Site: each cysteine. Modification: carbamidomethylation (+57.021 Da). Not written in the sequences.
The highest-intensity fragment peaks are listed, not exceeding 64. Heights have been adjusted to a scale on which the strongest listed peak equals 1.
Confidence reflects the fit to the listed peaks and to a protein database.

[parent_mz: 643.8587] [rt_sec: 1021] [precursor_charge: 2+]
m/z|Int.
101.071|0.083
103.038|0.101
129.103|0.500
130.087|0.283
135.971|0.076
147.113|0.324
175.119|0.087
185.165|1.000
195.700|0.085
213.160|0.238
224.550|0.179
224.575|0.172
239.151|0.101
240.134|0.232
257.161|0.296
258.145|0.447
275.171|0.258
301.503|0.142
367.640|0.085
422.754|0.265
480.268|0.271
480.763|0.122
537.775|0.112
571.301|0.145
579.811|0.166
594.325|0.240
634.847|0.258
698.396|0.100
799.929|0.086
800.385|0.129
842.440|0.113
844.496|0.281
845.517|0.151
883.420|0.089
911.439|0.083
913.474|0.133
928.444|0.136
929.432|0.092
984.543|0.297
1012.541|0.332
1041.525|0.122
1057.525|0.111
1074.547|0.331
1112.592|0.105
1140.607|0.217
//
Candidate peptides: {"VLDDKRDAVQK": "99%"}
PTMs: none | Source protein: Histidine--tRNA ligase (hisS, A0ABY6I290) | Protein positions: 205-215 | Species: Streptomyces peucetius | Neutral mass: 1285.703 Da | Order not fixed by the main ion series: R6-D7
Fragment ions:
- 101.071: Imm-Q
- 129.103: y1-H2O
- 130.087: y1-NH3
- 147.113: y1
- 185.165: a2
- 213.160: b2
- 257.161: y2-H2O
- 258.145: y2-NH3
- 275.171: y2
- 422.754: y7^2
- 480.268: y8^2
- 537.775: y9^2
- 571.301: b5
- 594.325: y10^2
- 634.847: precursor-H2O^2
- 698.396: y6-H2O
- 842.440: b7
- 844.496: y7
- 913.474: b8
- 984.543: a9
- 1012.541: b9
- 1057.525: y9-NH3
- 1074.547: y9
- 1140.607: b10

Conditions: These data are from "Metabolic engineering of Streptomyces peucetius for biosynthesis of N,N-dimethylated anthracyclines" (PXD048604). Taxon: Streptomyces peucetius subsp. caesius. Digest: trypsin. Data were collected with HCD fragmentation on Q Exactive HF.